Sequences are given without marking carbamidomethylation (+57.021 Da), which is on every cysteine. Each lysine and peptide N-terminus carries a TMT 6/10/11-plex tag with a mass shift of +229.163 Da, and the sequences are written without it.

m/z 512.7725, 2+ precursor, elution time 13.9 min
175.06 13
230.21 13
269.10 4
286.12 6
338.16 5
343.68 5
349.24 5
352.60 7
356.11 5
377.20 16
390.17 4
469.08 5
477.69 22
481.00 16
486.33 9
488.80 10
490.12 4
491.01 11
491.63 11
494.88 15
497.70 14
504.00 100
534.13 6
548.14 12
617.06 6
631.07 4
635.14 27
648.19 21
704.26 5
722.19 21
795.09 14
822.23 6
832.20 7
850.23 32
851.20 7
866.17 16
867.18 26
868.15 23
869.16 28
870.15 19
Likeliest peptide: FNGSSQR
Probability: 0.99
Explained intensity: 55%
Backbone bonds with an ion: 6 of 6
Order not shown by the fragments: none
Fragment annotation: 175.06 (y1) | 230.21 (y4-18(2+)) | 286.12 (y2-17) | 349.24 (a1) | 377.20 (b1) | 390.17 (y3) | 491.01 (b2) | 504.00 (parent-18(2+)) | 534.13 (y5) | 548.14 (b3) | 617.06 (b4-18) | 631.07 (y6-17) | 635.14 (b4) | 648.19 (y6) | 704.26 (b5-18) | 722.19 (b5) | 822.23 (a6) | 832.20 (b6-18) | 850.23 (b6) | 851.20 (b6 iso1)

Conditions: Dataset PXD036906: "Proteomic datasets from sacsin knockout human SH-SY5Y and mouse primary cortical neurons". The sample comes from Mus musculus. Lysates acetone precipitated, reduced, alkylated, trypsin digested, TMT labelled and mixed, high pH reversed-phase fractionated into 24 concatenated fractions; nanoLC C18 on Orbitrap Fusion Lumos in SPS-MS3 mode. Proteolysis was carried out with trypsin. The spectra were recorded with CID fragmentation. Fragments were measured at unit resolution, so match them within 0.5 m/z.